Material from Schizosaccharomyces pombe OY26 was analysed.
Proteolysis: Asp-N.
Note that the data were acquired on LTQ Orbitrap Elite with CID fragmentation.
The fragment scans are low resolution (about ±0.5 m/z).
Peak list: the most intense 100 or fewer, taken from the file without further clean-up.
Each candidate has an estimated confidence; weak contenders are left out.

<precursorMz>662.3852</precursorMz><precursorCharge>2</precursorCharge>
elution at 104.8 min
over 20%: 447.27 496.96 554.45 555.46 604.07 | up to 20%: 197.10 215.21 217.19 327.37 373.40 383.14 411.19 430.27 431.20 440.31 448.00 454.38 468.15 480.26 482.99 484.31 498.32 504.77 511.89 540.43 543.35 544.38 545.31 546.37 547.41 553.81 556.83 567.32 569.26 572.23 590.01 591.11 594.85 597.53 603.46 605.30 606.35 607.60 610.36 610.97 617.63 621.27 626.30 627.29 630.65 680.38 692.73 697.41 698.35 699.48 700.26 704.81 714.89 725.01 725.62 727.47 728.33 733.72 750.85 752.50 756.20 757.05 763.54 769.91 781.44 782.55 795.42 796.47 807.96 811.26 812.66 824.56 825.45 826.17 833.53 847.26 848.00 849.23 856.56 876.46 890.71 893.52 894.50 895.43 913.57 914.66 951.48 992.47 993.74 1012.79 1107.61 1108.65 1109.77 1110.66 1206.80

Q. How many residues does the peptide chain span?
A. Residue count: 13.

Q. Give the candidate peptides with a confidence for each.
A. DVPVGEALLGRVV
Assignment confidence: confident, 99%

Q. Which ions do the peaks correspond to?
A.
y2: 217.19
y3: 373.40
a4: 383.14
y4: 430.27
y4 iso1: 431.20
y5: 543.35
y5 iso1: 544.38
b11²⁺: 554.45
y11²⁺: 555.46
b12²⁺: 604.07
y7: 727.47
b8: 781.44
b8 iso1: 782.55
b9: 894.50
b9 iso1: 895.43
y9: 913.57
y9 iso1: 914.66
b10: 951.48
b11: 1107.61
b11 iso1: 1108.65

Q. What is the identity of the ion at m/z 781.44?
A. The m/z 781.44 peak is b8, meaning the first 8 residues (DVPVGEAL), charge 1+.

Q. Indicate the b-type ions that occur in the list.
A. b8, b9, b10, b11 and b12.

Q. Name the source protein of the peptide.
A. ATP synthase subunit alpha, mitochondrial (atp1, P24487), residues 124 to 136.

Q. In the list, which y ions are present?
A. y2, y3, y4, y5, y7, y9 and y11.